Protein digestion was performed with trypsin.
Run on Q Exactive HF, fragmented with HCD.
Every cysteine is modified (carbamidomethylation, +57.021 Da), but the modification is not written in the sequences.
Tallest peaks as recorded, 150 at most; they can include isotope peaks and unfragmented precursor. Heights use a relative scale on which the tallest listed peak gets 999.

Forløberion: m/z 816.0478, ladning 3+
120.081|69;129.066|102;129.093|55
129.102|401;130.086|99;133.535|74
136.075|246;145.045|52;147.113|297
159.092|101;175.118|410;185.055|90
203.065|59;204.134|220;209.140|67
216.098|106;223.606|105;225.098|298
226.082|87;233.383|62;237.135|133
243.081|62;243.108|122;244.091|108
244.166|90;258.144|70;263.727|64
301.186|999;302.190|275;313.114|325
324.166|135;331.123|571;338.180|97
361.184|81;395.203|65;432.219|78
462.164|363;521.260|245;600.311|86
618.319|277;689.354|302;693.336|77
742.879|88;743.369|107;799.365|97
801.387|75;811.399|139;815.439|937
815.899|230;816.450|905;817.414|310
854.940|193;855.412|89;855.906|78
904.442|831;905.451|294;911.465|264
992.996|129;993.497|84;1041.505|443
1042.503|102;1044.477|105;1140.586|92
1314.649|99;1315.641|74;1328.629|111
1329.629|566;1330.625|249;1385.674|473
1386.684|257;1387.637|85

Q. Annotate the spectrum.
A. y1 +R 175.12; y3 +GE 361.18; y4 +A 432.22; y6 +SV 618.32; y7 +A 689.35; y9 +SQ 904.44; y10 +H 1041.51; y10++ 521.26; y11 +V 1140.59; y13 +SS 1314.65; y14 +A 1385.67; y14++ 693.34; y15++ +V 742.88; y16++ +H 811.40; y18++ +LS 911.47; y19++ +Y 993.00; b2 +DS 203.07; b3 +Q 331.12; b4 +M 462.16; y6-H2O 600.31; b2-H2O 185.06; b3-H2O 313.11; b13-H2O 1387.64; int AG 129.07; int HV-CO 209.14; int SQ 216.10; int SH 225.10; int HV 237.14; int VAS 258.14; int SHV 324.17; int LSH 338.18; int SHVA 395.20; Y immonium 136.08; y9 iso1 905.45; y19++ iso1 993.50; y10 iso1 1042.50; y13 iso1 1315.64; y14 iso1 1386.68

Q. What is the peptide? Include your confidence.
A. DSQMYLSHVASSVHSQASVAGER
How sure: 99%

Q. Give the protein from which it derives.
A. Predicted gene, 61616 (Gm61616, A0ABA7IXC9), residues 407 to 429.

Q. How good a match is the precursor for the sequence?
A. With a calculated m/z of 816.0520, the error comes to -5.2 ppm.

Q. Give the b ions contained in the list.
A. b2, b3 and b4.

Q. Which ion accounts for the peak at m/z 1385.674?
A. What appears at m/z 1385.674 is y14, namely the last 14 residues (ASSVHSQASVAGER), charge 1+.